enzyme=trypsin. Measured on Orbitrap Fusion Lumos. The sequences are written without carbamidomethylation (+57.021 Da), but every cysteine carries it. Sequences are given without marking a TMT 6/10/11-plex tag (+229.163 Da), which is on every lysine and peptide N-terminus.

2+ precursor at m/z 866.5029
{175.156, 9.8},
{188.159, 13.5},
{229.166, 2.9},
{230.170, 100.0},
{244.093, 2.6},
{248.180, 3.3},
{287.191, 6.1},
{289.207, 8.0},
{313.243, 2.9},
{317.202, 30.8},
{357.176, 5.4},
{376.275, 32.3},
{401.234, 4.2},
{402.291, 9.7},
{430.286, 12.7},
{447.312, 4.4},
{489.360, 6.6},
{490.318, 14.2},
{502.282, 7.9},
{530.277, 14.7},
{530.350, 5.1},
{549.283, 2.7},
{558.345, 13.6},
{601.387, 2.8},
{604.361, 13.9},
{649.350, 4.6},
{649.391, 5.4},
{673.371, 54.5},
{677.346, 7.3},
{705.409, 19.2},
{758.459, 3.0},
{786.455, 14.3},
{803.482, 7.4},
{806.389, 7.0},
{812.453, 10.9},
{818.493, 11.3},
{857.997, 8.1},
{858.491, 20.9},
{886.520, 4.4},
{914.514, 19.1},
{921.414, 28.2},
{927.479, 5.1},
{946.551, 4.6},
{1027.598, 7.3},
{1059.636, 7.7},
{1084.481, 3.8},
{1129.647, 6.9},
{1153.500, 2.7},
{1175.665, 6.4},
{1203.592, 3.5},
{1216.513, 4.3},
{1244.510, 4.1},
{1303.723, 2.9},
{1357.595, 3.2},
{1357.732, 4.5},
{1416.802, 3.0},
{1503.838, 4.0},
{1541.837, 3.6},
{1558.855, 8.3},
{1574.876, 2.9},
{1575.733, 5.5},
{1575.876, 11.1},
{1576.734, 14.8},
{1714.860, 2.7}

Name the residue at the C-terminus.
Lysine, K.

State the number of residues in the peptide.
It has 11 residues.

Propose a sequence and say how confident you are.
SLQDLQLTNNK
Chance of being right: 99%

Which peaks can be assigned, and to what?
376.275 [y1] | 490.318 [y2] | 604.361 [y3] | 705.409 [y4] | 818.493 [y5] | 946.551 [y6] | 1059.636 [y7] | 317.202 [b1] | 430.286 [b2] | 558.345 [b3] | 673.371 [b4] | 786.455 [b5] | 914.514 [b6] | 1027.598 [b7] | 401.234 [y5-NH3^2+] | 289.207 [a1] | 402.291 [a2] | 530.350 [a3] | 758.459 [a5] | 886.520 [a6] | 857.997 [parent-NH3^2+] | 244.093 [int. QD] | 357.176 [int. LQD] | 230.170 [cleaved tag]